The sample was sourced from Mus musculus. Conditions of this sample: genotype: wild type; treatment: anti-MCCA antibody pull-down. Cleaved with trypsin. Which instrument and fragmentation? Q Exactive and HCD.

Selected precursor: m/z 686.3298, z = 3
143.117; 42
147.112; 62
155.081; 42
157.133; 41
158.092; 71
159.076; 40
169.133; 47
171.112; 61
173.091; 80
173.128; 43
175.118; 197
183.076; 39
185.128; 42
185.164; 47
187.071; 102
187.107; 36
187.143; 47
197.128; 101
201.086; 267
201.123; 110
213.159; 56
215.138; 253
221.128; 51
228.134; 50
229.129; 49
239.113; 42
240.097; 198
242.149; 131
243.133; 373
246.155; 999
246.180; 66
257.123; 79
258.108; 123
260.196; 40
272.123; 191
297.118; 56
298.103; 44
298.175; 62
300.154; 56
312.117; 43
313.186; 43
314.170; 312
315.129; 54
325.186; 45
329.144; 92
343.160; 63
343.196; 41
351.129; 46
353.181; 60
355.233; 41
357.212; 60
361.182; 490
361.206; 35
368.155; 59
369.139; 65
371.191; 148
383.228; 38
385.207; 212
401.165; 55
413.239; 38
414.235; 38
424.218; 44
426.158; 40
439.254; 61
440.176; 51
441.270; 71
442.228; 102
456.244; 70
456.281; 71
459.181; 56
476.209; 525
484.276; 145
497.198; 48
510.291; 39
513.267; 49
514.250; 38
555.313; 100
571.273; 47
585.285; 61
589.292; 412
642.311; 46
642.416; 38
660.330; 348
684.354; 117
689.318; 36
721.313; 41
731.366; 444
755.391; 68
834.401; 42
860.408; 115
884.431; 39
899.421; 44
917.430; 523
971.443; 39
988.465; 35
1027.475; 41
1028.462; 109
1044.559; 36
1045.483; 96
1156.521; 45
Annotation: 143.117 -> internal AV-CO, 157.133 -> internal AL-CO, 158.092 -> y1-NH3, 159.076 -> internal GE-CO, 171.112 -> internal AV, 173.091 -> internal EA-CO, 175.118 -> y1, 183.076 -> internal EA-H2O, 185.128 -> internal AL, 187.071 -> internal GE, 201.086 -> internal EA, 215.138 -> a2, 229.129 -> y2-NH3, 240.097 -> internal EQ-H2O, 242.149 -> internal AAV, 243.133 -> b2, 246.155 -> y2, 257.123 -> internal QQ, 258.108 -> internal EQ, 272.123 -> internal EAA, 297.118 -> internal QGE-H2O, 300.154 -> internal VAE, 313.186 -> internal AAVA, 314.170 -> b3, 315.129 -> internal QGE, 329.144 -> internal AEQ, 357.212 -> a4, 361.182 -> y3, 371.191 -> internal EAAV, 385.207 -> b4, 401.165 -> internal AEAE, 456.281 -> a5, 459.181 -> y4-NH3, 476.209 -> y4, 484.276 -> b5, 555.313 -> b6, 589.292 -> y5, 660.330 -> y6, 684.354 -> b7, 731.366 -> y7, 755.391 -> b8, 860.408 -> y8, 884.431 -> b9, 899.421 -> y9-H2O, 917.430 -> y9, 1027.475 -> y10-H2O, 1028.462 -> y10-NH3, 1045.483 -> y10, 1156.521 -> y11-NH3
Rank 1: LEAAVAEAEQQGEAALS(+27.99)DAR
P(correct): 0.90
Not ruled out: nothing close
Modified residues: formylation on S17 | Molecular formula: C84H137N25O35 | Monoisotopic mass: 2055.9709 Da | Precursor error: -1.6 ppm | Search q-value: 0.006 | Neutral mass: 2055.968 Da | Order taken from the database: L1-E2